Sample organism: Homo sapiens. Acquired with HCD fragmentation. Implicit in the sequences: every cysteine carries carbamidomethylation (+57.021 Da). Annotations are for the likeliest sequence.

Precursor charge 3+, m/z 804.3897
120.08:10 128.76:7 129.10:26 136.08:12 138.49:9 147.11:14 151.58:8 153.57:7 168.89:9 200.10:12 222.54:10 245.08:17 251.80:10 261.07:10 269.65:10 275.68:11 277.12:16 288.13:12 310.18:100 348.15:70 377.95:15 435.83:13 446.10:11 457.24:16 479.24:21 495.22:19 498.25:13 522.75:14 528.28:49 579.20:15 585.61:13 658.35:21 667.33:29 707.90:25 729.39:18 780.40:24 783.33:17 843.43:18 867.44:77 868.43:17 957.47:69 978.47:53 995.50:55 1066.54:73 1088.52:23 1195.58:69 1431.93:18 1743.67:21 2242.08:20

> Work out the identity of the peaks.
{"147.11": "y1 +K", "310.18": "y2 +Y", "667.33": "y5 +DEI", "780.40": "y6 +I", "867.44": "y7 +S", "995.50": "y8 +Q", "498.25": "y8(2+)", "1066.54": "y9 +A", "1195.58": "y10 +E", "658.35": "b5", "729.39": "b6 +A", "843.43": "b7 +N", "957.47": "b8 +N", "479.24": "b8(2+)", "1088.52": "b9 +M", "129.10": "y1-H2O", "978.47": "y8-NH3", "200.10": "b3-NH3(2+)", "245.08": "DE internal", "288.13": "TW internal", "136.08": "imm Y"}

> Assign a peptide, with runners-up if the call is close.
KTWELANNMQEAQSIDEIYK - secure, 99%

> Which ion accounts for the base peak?
Assignment for m/z 310.18: y2, i.e. the last 2 residues (YK), charge 1+.